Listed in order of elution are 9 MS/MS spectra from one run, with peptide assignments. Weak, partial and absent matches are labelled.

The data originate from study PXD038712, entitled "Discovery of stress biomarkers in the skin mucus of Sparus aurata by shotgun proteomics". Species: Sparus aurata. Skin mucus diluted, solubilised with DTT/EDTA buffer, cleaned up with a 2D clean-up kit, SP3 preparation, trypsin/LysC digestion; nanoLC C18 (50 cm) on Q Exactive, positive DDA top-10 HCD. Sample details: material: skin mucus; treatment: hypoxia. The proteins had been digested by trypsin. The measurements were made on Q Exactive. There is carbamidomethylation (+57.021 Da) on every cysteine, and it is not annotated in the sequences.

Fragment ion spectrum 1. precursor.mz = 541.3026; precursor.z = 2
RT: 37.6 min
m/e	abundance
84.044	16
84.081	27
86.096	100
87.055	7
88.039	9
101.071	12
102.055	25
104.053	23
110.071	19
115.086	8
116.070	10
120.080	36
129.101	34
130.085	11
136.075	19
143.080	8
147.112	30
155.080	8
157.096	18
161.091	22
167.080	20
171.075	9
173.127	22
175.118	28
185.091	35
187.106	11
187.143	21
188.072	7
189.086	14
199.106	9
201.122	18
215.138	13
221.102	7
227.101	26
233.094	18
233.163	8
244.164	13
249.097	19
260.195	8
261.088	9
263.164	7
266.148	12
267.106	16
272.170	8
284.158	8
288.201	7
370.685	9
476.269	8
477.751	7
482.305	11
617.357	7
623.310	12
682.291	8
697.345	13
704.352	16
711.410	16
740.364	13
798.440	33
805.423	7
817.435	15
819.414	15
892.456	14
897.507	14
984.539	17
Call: PSVSGTAPLPR
Est. probability: 0.99
Mods: none
Chemical formula: C47H80N14O15
Order not fixed by the main ion series: G5-A7
Fragment assignments: 86.096 [L/I immonium]; 185.091 [b2]; 798.440 [y8]; 175.118 [y1]; 167.080 [b2-H2O]; 157.096 [a2]; 984.539 [y10]; 711.410 [y7]; 897.507 [y9]; 697.345 [b8]; 266.148 [b3-H2O]; 482.305 [y4]; 272.170 [y2]; 284.158 [b3]

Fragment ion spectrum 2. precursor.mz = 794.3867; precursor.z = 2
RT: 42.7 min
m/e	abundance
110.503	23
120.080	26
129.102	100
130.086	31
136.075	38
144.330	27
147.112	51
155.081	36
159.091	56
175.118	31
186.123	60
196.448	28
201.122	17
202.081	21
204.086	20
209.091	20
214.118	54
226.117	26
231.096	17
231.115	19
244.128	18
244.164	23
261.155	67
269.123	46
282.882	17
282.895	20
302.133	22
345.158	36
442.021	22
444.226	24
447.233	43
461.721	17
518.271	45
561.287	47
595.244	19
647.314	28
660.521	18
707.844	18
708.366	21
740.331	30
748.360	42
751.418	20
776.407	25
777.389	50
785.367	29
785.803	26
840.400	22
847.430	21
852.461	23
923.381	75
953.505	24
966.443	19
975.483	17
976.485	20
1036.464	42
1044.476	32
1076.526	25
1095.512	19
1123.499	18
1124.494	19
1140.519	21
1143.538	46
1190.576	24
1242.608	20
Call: NVMVVSCVHPTSEK at M+1
Est. probability: 0.90
Mods: only the fixed ones
Chemical formula: C66H111N19O22S2
Order not fixed by the main ion series: N1-V2, S6-H9, P10-E13
Fragment assignments: 129.102 [y1-H2O]; 186.123 [a2]; 214.118 [b2]; 147.112 [y1]; 561.287 [y5]; 1143.538 [y10]; 345.158 [b3]; 1044.476 [y9]; 130.086 [y1-NH3]; 785.367 [precursor-NH3++]; 444.226 [b4]; 1242.608 [y11]

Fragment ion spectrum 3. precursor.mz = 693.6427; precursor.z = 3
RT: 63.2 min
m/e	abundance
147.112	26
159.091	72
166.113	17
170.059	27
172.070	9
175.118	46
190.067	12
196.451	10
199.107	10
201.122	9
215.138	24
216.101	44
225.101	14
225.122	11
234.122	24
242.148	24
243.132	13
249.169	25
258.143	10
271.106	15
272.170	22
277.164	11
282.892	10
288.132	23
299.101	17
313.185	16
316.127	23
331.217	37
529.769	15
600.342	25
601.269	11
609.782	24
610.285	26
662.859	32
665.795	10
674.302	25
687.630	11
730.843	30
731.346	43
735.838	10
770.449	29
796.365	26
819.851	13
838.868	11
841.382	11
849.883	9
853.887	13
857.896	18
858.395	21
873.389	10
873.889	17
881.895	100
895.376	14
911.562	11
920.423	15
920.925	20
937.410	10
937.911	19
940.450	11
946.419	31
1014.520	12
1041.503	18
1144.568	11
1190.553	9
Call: WEGNMIECPNQVSSDRR at M+1
Est. probability: 0.99
Mods: only the fixed ones
Chemical formula: C84H132N28O30S2
Order not fixed by the main ion series: G3-N4, P9-D15
Fragment assignments: 881.895 [y15++]; 159.091 [W immonium]; 175.118 [y1]; 731.346 [y12++ isotope]; 331.217 [y2]; 946.419 [y16++]; 730.843 [y12++]; 610.285 [y10++ isotope]; 796.365 [y13++]; 674.302 [y11++]; 609.782 [y10++]; 215.138 [int. IE-CO]; 316.127 [b2]; 288.132 [a2]; 937.911 [y16-NH3++]; 1041.503 [y9-NH3]; 166.113 [y2++]; 873.889 [y15-NH3++ isotope]; 529.769 [y9++]; 243.132 [int. IE]; 601.269 [y10-NH3++]; 687.630 [precursor-NH3+++]; 225.122 [int. IE-H2O]; 937.410 [y16-H2O++]; 665.795 [y11-NH3++]; 873.389 [y15-NH3++]; 172.070 [int. GN]

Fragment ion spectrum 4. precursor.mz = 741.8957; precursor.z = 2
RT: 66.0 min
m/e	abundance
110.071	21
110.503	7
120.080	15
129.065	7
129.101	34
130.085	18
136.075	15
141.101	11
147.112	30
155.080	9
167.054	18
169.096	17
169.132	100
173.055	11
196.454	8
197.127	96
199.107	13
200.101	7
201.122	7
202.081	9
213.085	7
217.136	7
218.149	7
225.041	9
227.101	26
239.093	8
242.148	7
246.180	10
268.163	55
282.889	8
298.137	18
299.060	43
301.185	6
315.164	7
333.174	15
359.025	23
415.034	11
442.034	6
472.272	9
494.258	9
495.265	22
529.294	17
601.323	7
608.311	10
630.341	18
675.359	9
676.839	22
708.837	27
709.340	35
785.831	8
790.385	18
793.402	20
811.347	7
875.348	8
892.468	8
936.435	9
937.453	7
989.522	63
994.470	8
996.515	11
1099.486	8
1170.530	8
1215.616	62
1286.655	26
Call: PVAPEPVYTGPEVK
Est. probability: 0.99
Mods: none
Chemical formula: C69H107N15O21
Order not fixed by the main ion series: P1-V2, P4-E5, P11-E12
Fragment assignments: 169.132 [a2]; 197.127 [b2]; 989.522 [y9]; 1215.616 [y11]; 268.163 [b3]; 129.101 [y1-H2O]; 147.112 [y1]; 1286.655 [y12]; 227.101 [int. PE]; 495.265 [y9++]; 793.402 [y7]; 130.085 [y1-NH3]; 298.137 [int. APE]; 630.341 [y6]; 529.294 [y5]; 169.096 [int. AP]; 136.075 [Y immonium]; 199.107 [int. PE-CO]; 141.101 [int. AP-CO]; 608.311 [y11++]; 246.180 [y2]; 494.258 [b5]; 155.080 [int. GP]; 472.272 [y4]; 892.468 [y8]

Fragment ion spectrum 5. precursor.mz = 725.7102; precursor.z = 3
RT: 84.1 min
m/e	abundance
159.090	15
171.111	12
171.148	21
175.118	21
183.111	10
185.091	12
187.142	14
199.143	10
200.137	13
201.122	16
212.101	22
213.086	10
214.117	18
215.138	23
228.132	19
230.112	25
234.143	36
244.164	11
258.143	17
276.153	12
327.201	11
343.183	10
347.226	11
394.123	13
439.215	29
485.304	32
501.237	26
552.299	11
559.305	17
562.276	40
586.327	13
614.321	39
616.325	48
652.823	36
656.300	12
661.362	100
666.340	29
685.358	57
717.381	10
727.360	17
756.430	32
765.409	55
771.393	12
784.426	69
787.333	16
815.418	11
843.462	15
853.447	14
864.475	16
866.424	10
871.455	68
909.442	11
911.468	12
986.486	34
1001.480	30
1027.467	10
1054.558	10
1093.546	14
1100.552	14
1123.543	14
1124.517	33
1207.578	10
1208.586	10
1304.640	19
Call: DRTQIAVSPNN[Deamidated]NVVNIYEK
Est. probability: 0.50
Close rivals: DRTQIAVSPNNN[Deamidated]VVNIYEK (confidence 0.45); DRTQIAVSPN[Deamidated]NNVVNIYEK (confidence 0.05)
Fragment assignments (top candidate): 784.426 [b7]; 871.455 [b8]; 685.358 [b6]; 765.409 [y6]; 614.321 [b5]; 652.823 [y11++]; 756.430 [a7]; 666.340 [y5]; 439.215 [y3]; 501.237 [b4]; 1304.640 [y11]; 258.143 [y2-H2O]; 864.475 [y7]; 843.462 [a8]; 853.447 [b8-H2O]; 1093.546 [y9]; 586.327 [a5]; 276.153 [y2]; 327.201 [int. VNI]; 552.299 [y4]; 1208.586 [y10 isotope]; 343.183 [b6++]; 1207.578 [y10]

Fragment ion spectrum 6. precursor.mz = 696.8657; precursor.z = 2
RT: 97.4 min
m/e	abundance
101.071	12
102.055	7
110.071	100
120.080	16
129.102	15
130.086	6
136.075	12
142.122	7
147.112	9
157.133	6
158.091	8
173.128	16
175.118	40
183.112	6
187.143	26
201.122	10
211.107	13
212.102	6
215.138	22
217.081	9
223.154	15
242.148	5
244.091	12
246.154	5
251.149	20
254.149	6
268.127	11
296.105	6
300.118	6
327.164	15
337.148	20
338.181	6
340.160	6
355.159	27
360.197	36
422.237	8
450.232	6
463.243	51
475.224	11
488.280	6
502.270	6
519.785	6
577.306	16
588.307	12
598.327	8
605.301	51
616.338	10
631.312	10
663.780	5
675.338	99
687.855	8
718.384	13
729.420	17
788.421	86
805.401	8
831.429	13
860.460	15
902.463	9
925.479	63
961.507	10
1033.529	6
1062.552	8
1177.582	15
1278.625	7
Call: LN[Ammonia-loss]GSIHLSIDNAR
Est. probability: 0.75
Fragment assignments: 110.071 [H immonium]; 675.338 [y6]; 788.421 [y7]; 925.479 [y8]; 463.243 [y8++]; 605.301 [b6]; 175.118 [y1]; 360.197 [y3]; 355.159 [b4]; 251.149 [int. IH]; 337.148 [b4-H2O]; 577.306 [a6]; 173.128 [int. SI-CO]; 223.154 [int. IH-CO]; 327.164 [a4]; 211.107 [b2]; 718.384 [b7]; 588.307 [y5]; 268.127 [b3]; 475.224 [y4]; 201.122 [int. SI]; 631.312 [y12-H2O++]; 158.091 [y1-NH3]; 687.855 [precursor-H2O++]; 450.232 [b5-H2O]; 519.785 [y9++]; 338.181 [int. SIH]; 183.112 [a2]; 1033.529 [b10]; 246.154 [y2]

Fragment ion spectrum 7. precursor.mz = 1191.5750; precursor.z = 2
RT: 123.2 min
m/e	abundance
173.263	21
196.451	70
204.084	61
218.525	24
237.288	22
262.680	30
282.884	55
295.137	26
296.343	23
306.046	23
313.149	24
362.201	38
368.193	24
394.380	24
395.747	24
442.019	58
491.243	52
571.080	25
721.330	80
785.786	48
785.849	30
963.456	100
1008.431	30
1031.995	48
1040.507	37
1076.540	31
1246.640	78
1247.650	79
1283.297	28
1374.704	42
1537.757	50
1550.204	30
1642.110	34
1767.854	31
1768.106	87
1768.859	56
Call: SVDPSQTEYQGLIEITEEGGTK at M+1
Est. probability: 0.90
Mods: none
Chemical formula: C101H161N25O41
Order not fixed by the main ion series: S1-D3, P4-Q6, T7-E8, G11-L12, E14-I15, T16-E17, G19-K22
Fragment assignments: 963.456 [y9]; 721.330 [y7]; 1247.650 [y12 isotope]; 1246.640 [y12]; 1768.859 [y16 isotope]; 491.243 [y5]; 1537.757 [y14]; 1031.995 [y19-NH3++]; 1374.704 [y13]; 362.201 [y4]; 1040.507 [y19++]; 1076.540 [y10]; 1767.854 [y16]; 295.137 [int. PSQ-H2O]; 313.149 [int. PSQ]

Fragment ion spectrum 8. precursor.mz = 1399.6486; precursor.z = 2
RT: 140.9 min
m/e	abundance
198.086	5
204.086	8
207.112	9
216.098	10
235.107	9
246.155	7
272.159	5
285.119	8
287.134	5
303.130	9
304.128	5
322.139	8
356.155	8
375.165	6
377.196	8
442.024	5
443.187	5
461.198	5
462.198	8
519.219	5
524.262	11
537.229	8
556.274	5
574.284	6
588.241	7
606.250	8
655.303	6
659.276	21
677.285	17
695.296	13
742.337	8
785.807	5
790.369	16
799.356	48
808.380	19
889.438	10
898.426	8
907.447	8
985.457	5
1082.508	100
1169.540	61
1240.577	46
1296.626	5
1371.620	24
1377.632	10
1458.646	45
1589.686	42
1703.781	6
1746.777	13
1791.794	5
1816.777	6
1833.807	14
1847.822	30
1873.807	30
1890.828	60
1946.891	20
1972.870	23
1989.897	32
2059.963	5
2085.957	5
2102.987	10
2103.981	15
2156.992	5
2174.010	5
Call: SFSSQSAIVGSRMSMASPSVGSMFMAR at M+2
Est. probability: 0.99
Mods: none
Chemical formula: C116H190N34O38S4
Order not fixed by the main ion series: S1-F2, S4-Q5, S6-A7, G10-R12, A26-R27
Fragment assignments: 1082.508 [y10]; 1169.540 [y11]; 799.356 [y7]; 1240.577 [y12]; 1458.646 [y14]; 1589.686 [y15]; 1371.620 [y13]; 808.380 [b8]; 677.285 [b7-H2O]; 790.369 [b8-H2O]; 695.296 [b7]; 524.262 [y4]; 889.438 [b9-H2O]; 216.098 [int. SQ]; 235.107 [b2]; 303.130 [int. SSQ]; 207.112 [a2]; 907.447 [b9]; 898.426 [y8]; 285.119 [int. SSQ-H2O]; 742.337 [y6]; 377.196 [y3]; 606.250 [b6-H2O]; 537.229 [b5]; 322.139 [b3]; 246.155 [y2]; 375.165 [int. VGSM]; 655.303 [y5]; 519.219 [b5-H2O]; 985.457 [y9]; 272.159 [int. SAI]; 304.128 [b3-H2O]; 198.086 [int. SQ-H2O]; 287.134 [int. QSA]

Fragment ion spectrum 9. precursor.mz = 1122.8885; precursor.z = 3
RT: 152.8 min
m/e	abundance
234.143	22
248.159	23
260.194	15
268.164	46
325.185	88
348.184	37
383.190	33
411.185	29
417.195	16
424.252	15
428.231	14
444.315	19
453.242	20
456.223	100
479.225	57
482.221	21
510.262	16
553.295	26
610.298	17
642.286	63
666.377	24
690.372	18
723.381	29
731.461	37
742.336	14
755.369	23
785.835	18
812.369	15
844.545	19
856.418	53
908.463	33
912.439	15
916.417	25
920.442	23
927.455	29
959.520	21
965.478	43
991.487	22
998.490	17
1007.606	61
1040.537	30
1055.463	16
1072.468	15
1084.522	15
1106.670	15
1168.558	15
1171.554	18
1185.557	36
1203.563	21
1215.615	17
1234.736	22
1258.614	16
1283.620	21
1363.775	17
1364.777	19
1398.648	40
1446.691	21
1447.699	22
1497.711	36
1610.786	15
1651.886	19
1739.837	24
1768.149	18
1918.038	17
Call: TVSELEQESSLPAVGVELVDNELATLYMNSK at M+1
Est. probability: 0.99
Mods: none
Chemical formula: C145H237N35O54S
Order not fixed by the main ion series: T1-E4, L5-E8, S9-L11, P12-V16, N21-E22, S30-K31
Fragment assignments: 325.185 [int. PAVG]; 642.286 [y5]; 479.225 [y4]; 856.418 [y7]; 268.164 [int. PAV]; 1398.648 [y12]; 348.184 [y3]; 1497.711 [y13]; 1185.557 [b11-H2O]; 1040.537 [y9]; 927.455 [y8]; 553.295 [int. PAVGVE]; 916.417 [b8]; 1739.837 [y15]; 755.369 [y6]; 234.143 [y2]; 1203.563 [b11]; 1283.620 [y11]; 417.195 [b4]; 1072.468 [b10-H2O]; 1610.786 [y14]; 424.252 [int. PAVGV]